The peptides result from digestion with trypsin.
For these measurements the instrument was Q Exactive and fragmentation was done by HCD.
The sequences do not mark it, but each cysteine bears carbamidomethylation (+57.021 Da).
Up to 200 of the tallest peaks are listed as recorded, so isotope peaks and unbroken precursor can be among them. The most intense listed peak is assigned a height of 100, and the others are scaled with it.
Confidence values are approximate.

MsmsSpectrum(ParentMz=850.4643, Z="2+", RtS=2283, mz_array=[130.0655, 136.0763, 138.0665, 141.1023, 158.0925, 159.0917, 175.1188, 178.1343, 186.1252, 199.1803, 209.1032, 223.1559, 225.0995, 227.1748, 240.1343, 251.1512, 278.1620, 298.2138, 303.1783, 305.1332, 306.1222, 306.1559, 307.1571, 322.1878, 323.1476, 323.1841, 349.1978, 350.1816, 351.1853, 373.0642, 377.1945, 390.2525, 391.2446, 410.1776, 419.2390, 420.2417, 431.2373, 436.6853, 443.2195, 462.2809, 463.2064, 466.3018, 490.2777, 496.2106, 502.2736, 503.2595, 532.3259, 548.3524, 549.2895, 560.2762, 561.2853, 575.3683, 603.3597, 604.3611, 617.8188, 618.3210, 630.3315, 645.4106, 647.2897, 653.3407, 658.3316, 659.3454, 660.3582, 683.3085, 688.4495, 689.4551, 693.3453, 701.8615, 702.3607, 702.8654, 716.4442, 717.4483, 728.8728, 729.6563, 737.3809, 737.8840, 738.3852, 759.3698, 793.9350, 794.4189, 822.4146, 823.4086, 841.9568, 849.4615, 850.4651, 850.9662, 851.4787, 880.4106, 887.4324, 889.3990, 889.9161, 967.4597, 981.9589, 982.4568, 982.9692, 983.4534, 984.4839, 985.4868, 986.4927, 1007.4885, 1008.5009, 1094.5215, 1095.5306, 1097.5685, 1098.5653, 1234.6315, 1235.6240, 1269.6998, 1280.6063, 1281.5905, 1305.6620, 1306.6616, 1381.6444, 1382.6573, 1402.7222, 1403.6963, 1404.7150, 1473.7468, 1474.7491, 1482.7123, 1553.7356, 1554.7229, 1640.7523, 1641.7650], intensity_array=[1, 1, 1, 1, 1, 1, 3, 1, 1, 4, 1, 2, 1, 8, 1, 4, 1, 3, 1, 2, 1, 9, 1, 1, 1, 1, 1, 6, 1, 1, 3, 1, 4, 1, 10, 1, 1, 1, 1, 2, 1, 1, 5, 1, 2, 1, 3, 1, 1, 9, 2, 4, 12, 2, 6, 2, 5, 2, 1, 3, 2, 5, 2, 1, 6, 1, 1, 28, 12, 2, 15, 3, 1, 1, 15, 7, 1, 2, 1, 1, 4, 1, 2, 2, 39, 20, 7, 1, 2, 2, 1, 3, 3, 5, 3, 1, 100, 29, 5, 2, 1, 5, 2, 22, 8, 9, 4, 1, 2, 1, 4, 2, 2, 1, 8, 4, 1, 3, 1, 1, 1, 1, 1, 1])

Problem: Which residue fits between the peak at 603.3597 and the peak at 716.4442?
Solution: Observed difference: 113.0845. Matching residue: leucine or isoleucine (L/I). Residue mass: 113.0841.

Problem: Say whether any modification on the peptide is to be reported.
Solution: No.

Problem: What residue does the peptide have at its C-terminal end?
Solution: R (arginine).

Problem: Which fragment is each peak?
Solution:
y1 +R	175.1188
y2 +Q	303.1783
y3 +Q	431.2373
y4 +A	502.2736
y5 +Q	630.3315
y6 +E	759.3698
y7 +Q	887.4324
y8 +P	984.4839
y9 +L	1097.5685
y9++	549.2895
y10 +H	1234.6315
y10++	617.8188
y11 +A	1305.6620
y11++	653.3407
y12 +P	1402.7222
y12++	701.8615
y13 +A	1473.7468
y13++	737.3809
b2 +IL	227.1748
b3 +A	298.2138
b5 +PA	466.3018
b6 +H	603.3597
b7 +L	716.4442
b12	1269.6998
y1-NH3	158.0925
y8-NH3	967.4597
y12-NH3++	693.3453
y13-NH3++	728.8728
b9-H2O++	462.2809
a2	199.1803
a6	575.3683
a7	688.4495
p-NH3++	841.9568
p++	850.4651
internal-AH	209.1032
internal-HL-CO	223.1559
internal-APA	240.1343
internal-HL	251.1512
internal-PAH	306.1559
internal-AHL	322.1878
internal-APAH	377.1945
internal-PAHL	419.2390
internal-PAH 13C	307.1571
internal-PAHL 13C	420.2417
b6 13C	604.3611
y10++ 13C	618.3210
a7 13C	689.4551
y12++ 13C	702.3607
y12++ 13C2	702.8654
b7 13C	717.4483
y13++ 13C	737.8840
y13++ 13C2	738.3852
p++ 13C	850.9662
y8 13C	985.4868
y8 13C2	986.4927
y9 13C	1098.5653
y10 13C	1235.6240
y11 13C	1306.6616
y13 13C	1474.7491

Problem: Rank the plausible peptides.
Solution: ILAPAHLPQEQAQQR
Certainty: very high, 99%

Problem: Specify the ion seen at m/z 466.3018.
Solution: The ion at m/z 466.3018 is b5, corresponding to the first 5 residues (ILAPA), charge 1+.